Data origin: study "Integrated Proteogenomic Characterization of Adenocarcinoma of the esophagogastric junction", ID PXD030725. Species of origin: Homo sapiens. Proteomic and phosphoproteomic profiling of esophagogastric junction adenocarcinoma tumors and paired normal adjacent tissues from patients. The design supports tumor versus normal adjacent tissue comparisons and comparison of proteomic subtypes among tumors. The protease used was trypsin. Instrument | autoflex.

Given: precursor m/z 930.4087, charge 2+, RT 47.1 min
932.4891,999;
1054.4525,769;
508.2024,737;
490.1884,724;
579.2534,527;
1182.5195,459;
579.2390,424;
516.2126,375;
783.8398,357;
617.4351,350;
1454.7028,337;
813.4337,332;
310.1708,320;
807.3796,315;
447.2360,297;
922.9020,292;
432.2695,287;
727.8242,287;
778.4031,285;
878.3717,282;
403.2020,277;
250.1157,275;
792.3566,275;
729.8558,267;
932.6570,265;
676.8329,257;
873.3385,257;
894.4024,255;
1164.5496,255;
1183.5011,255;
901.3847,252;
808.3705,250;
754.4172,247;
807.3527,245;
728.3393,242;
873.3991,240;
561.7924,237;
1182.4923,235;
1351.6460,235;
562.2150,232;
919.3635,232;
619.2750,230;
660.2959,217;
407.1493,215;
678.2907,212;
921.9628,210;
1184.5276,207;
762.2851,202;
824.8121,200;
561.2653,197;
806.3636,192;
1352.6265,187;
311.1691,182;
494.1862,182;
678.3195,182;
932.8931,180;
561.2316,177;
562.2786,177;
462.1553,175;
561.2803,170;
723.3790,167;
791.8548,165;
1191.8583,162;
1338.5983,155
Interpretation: NYETAVQFC[Carbamidomethyl]WNHYK
Probability: 0.99
Molecular formula: C85H114N22O24S; Precursor error: -3.7 ppm; Cleavages seen: 10 of 13; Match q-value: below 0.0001; From protein: Receptor activity-modifying protein 2 (RAMP2, O60895); Protein positions: 60-73
Fragment ions:
a2	250.12
y2	310.17
b3	407.15
y3	447.24
b4-H2O	490.19
int(FC[Carbamidomethyl]W)	494.19
b4	508.20
b5-H2O	561.23
y4	561.28
b5-NH3	562.22
b5	579.24
b6-H2O	660.30
b6	678.32
y12^2	791.85
y12^2+i	792.36
b7	806.36
y13^2	873.40
y7	1054.45
y8	1182.52
y10	1352.63